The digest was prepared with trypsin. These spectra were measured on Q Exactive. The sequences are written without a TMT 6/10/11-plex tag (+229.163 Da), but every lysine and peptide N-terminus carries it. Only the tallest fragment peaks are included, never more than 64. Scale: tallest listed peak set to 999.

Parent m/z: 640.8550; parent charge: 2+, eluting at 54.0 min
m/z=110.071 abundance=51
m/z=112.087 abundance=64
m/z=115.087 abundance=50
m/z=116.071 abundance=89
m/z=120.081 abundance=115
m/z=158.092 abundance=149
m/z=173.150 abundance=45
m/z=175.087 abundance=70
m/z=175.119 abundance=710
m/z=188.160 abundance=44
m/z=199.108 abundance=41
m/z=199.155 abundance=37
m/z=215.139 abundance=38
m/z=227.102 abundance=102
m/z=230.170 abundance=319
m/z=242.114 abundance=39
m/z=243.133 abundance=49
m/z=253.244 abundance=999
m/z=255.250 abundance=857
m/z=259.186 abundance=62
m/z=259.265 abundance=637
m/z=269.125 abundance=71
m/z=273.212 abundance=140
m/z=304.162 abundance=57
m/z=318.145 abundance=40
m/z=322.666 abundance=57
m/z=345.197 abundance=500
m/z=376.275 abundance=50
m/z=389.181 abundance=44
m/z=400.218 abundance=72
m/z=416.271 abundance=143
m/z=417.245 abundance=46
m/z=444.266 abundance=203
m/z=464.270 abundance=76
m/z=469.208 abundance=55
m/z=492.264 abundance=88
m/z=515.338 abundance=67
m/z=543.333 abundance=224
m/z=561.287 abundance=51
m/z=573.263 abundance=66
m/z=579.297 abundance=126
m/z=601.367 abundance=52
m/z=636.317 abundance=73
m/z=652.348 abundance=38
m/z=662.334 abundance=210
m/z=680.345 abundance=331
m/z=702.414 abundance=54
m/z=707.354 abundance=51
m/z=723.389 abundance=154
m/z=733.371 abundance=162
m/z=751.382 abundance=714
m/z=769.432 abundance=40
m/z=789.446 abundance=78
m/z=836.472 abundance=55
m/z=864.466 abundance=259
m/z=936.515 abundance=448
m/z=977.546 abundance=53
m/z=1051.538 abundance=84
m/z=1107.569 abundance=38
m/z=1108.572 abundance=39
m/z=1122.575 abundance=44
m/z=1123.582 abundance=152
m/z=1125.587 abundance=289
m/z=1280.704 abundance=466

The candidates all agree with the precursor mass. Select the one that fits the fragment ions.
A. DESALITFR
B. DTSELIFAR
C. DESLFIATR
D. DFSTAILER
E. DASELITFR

D
b and y ions that find a matching peak: 3 for A, 3 for B, 3 for C, 14 for D and 3 for E.

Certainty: 99%
Ions assigned: y1 +R 175.119 | y2 +E 304.162 | y3 +L 417.245 | y5 +AI 601.367 | y6 +T 702.414 | y7 +S 789.446 | y8 +F 936.515 | b1 +D 345.197 | b2 +F 492.264 | b3 +S 579.297 | b4 +T 680.345 | b5 +A 751.382 | b6 +I 864.466 | b7 +L 977.546 | y1-NH3 158.092 | y3-NH3 400.218 | b3-H2O 561.287 | b4-H2O 662.334 | b5-H2O 733.371 | a2 464.270 | a4 652.348 | a5 723.389 | a6 836.472 | prec 1280.704 | int LE-CO 215.139 | int LE 243.133 | R-NH3 immonium 112.087 | F immonium 120.081 | tag ion 230.170